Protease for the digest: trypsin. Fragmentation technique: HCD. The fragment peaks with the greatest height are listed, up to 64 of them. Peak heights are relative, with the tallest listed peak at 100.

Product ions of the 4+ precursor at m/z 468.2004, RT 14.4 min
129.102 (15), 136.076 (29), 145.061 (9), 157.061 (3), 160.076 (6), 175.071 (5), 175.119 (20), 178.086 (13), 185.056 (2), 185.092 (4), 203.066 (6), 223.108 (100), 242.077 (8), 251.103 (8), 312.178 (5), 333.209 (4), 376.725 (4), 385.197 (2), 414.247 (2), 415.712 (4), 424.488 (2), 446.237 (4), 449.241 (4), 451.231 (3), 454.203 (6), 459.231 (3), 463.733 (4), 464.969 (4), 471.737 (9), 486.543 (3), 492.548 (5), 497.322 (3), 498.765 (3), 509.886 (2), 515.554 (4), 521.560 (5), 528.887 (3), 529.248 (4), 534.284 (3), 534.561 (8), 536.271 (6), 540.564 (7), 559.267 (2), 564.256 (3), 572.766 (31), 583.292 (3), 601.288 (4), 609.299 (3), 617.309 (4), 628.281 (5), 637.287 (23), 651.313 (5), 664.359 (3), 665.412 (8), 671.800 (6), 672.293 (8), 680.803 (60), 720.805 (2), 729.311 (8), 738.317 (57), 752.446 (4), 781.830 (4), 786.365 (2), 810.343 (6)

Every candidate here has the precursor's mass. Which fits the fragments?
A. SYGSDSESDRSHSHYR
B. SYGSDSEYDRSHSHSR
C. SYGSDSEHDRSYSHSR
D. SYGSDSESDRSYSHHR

D, sequence SYGSDSESDRSYSHHR.

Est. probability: 0.99
Ions assigned:
| m/z | ion |
|---|---|
| 175.119 | y1 |
| 312.178 | y2 |
| 449.241 | y3 |
| 536.271 | y4 |
| 786.365 | y6 |
| 471.737 | y7(2+) |
| 529.248 | y8(2+) |
| 572.766 | y9(2+) |
| 637.287 | y10(2+) |
| 680.803 | y11(2+) |
| 454.203 | y11(3+) |
| 738.317 | y12(2+) |
| 492.548 | y12(3+) |
| 781.830 | y13(2+) |
| 521.560 | y13(3+) |
| 810.343 | y14(2+) |
| 540.564 | y14(3+) |
| 251.103 | b2 |
| 564.256 | y9-17(2+) |
| 628.281 | y10-18(2+) |
| 671.800 | y11-18(2+) |
| 672.293 | y11-17(2+) |
| 729.311 | y12-18(2+) |
| 223.108 | a2 |
| 145.061 | int GS |
| 175.071 | int SD-28 |
| 185.056 | int SD-18 |
| 203.066 | int SD |
| 136.076 | imm(Y) |